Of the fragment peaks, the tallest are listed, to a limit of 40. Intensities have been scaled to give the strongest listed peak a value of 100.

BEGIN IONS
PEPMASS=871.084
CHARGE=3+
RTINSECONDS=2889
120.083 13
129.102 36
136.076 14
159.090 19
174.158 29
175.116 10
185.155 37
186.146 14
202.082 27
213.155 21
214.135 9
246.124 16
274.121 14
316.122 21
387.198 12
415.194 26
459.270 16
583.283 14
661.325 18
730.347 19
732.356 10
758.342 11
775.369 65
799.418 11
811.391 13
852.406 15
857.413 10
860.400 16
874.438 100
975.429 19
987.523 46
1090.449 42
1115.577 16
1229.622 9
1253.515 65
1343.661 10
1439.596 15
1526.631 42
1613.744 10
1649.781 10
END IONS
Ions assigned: 175.116 [y1 +R], 459.270 [y4 +NGL], 661.325 [y6 +SD], 775.369 [y7 +N], 874.438 [y8 +V], 987.523 [y9 +I], 1115.577 [y10 +Q], 1229.622 [y11 +N], 1343.661 [y12 +N], 202.082 [b2 +SN], 316.122 [b3 +N], 415.194 [b4 +V], 730.347 [b7 +VDT], 758.342 [y7-NH3], 857.413 [y8-NH3], 811.391 [b8-H2O], 975.429 [b9-NH3], 387.198 [a4], 120.083 [imm. F], 136.076 [imm. Y]
Possible identities: {"SNNVVDTVYFENNQIVNSDNGLR": "99%"}
PTMs: none
Calculated mass: 2610.2310 Da
Bonds covered: 13 of 22
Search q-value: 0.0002
Observed mass: 2610.230 Da

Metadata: Cleavage enzyme: trypsin.